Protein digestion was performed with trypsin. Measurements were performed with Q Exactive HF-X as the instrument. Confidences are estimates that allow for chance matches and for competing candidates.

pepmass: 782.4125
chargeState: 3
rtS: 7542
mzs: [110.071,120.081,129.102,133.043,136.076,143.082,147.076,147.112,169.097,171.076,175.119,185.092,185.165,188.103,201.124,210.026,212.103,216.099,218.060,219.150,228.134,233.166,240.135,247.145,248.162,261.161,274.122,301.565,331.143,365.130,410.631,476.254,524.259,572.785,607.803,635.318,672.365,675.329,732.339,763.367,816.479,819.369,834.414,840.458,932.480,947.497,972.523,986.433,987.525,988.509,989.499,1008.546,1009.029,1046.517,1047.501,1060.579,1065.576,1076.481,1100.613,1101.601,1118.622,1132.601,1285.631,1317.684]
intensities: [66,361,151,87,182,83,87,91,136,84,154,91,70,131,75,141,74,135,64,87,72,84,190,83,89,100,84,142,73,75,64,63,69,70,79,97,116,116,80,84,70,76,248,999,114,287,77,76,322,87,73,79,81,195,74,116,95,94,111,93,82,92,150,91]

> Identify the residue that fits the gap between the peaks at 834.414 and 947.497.
The observed gap, 113.083, agrees with the residue mass of leucine or isoleucine (L/I), 113.084.

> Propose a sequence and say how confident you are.
HGGFYLGSIGGPAAILAQNC(+57.02)ITK [0.90]

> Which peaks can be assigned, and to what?
mz,ion
147.112,y1 +K
248.162,y2 +T
635.318,y5 +NC(+57.02)I
763.367,y6 +Q
834.414,y7 +A
947.497,y8 +L
1060.579,y9 +I
675.329,b6
732.339,b7 +G
819.369,b8 +S
932.480,b9 +I
989.499,b10 +G
1046.517,b11 +G
607.803,b13++ +PA
1285.631,b14 +A
129.102,y1-H2O
212.103,internal-GGP
228.134,internal-IGG
240.135,internal-PAA
110.071,H immonium
120.081,F immonium
133.043,C(cam) immonium
136.076,Y immonium

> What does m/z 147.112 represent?
m/z 147.112: y1, the last residue (K), charge 1+.